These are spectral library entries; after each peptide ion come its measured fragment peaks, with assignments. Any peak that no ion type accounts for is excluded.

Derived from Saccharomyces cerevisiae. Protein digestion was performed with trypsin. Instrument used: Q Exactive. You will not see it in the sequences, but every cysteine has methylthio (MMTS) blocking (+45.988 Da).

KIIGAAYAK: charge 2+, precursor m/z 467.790
- 84.081 (98) "imm K-NH3";
- 86.097 (93) "imm L/I";
- 101.107 (7) "a1";
- 129.102 (100) "y1-H2O";
- 130.086 (17) "y1-NH3";
- 136.075 (21) "imm Y";
- 147.112 (24) "y1";
- 201.123 (11) "y2-NH3";
- 218.149 (7) "y2";
- 242.148 (7) "int IGA";
- 381.212 (6) "y3";
- 580.308 (14) "y6";
- 693.395 (19) "y7";
- 806.469 (6) "y8"
Reliability: very high

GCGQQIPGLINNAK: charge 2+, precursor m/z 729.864
- 101.071 (5) "imm Q";
- 129.102 (19) "y1-H2O";
- 147.112 (8) "y1";
- 207.025 (7) "b2";
- 365.215 (6) "y7++";
- 446.234 (8) "y4";
- 559.317 (5) "y5";
- 809.447 (13) "y8-NH3";
- 826.476 (100) "y8";
- 939.553 (7) "y9"
Reliability: very high

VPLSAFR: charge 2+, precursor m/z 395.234
- 70.065 (93) "imm P";
- 72.081 (70) "imm V";
- 86.096 (100) "imm L/I";
- 120.080 (15) "imm F";
- 169.132 (12) "a2";
- 175.118 (22) "y1";
- 183.148 (47) "int PL-CO";
- 197.127 (12) "b2";
- 211.142 (16) "int PL";
- 336.694 (4) "y6-H2O++";
- 345.698 (34) "y6++";
- 393.221 (4) "y3";
- 480.253 (79) "y4";
- 593.338 (64) "y5";
- 690.388 (21) "y6"
Reliability: very high

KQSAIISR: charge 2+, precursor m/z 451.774
- 84.045 (25) "imm Q-NH3";
- 84.081 (100) "imm K-NH3";
- 86.097 (77) "imm L/I";
- 101.071 (20) "imm Q";
- 101.107 (5) "a1";
- 175.118 (54) "y1";
- 239.149 (8) "b2-H2O";
- 262.149 (16) "y2";
- 646.386 (34) "y6";
- 757.420 (6) "y7-NH3";
- 774.450 (27) "y7"
Reliability: very high